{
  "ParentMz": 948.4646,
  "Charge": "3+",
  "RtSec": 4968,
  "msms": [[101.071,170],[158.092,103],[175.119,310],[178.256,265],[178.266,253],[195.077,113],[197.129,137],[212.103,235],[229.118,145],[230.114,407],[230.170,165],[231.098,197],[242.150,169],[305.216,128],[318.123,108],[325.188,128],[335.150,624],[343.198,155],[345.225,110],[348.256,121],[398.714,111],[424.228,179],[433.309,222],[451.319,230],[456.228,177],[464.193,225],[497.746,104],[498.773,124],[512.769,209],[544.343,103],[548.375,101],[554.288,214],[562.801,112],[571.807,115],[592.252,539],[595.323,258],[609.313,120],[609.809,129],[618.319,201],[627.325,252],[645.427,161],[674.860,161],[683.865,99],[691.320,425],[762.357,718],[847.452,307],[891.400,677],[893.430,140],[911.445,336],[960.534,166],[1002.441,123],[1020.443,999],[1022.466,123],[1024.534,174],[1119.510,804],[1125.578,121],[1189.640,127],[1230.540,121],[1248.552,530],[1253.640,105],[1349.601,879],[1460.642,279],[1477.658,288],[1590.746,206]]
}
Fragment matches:
ion	m/z
y1+	175.119
y2+	335.150
y3+	464.193
y4+	592.252
y5+	691.320
y6+	762.357
y7+	891.400
y8+	1020.443
y9+	1119.510
y10+	1248.552
y11+	1349.601
y12+	1477.658
y13+	1590.746
b1+	433.309
b4++	398.714
b5+	911.445
b5++	456.228
b6+	1024.534
b6++	512.769
b7+	1125.578
b8+	1253.640
b8++	627.325
b9++	683.865
y1-NH3+	158.092
y2-NH3+	318.123
y8-H2O+	1002.441
y10-H2O+	1230.540
y12-NH3+	1460.642
b5-CH4SO+	847.452
b5-H2O+	893.430
b6-CH4SO+	960.534
b7-H2O++	554.288
b8-CH4SO+	1189.640
b8-H2O++	618.319
b9-H2O++	674.860
internal TQ-H2O	212.103
internal DL	229.118
internal TQ	230.114
internal TE	231.098
internal QL	242.150
internal LTQ-H2O	325.188
internal LTQ	343.198
immonium Q	101.071
cleaved tag	305.216
Proposed peptide: [+304.2071]-KM[+15.9949]ESDLTQLQTEVEEAVQEC[+57.0215]R (good, 85%); else K[+304.2071]M[+15.9949]ESDLTQLQTEVEEAVQEC[+57.0215]R (speculative, 10%)
Localization is not certain.
PTMs: a TMTpro tag on the N-terminus, oxidation on M2 and carbamidomethylation on C20 | Precursor error: +2.5 ppm | Intensity explained: 81% | Protein: Myosin-6 (Myh6, Q02566) | Protein positions: 1731-1751 | Neutral mass: 2842.372 Da | Residues the ladder does not order: M2-S4

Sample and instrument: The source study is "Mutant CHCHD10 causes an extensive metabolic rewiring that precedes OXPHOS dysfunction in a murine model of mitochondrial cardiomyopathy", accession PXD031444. The sample material stems from Mus musculus. Protease: trypsin. For these measurements the instrument was Orbitrap Fusion Lumos and fragmentation was done by HCD.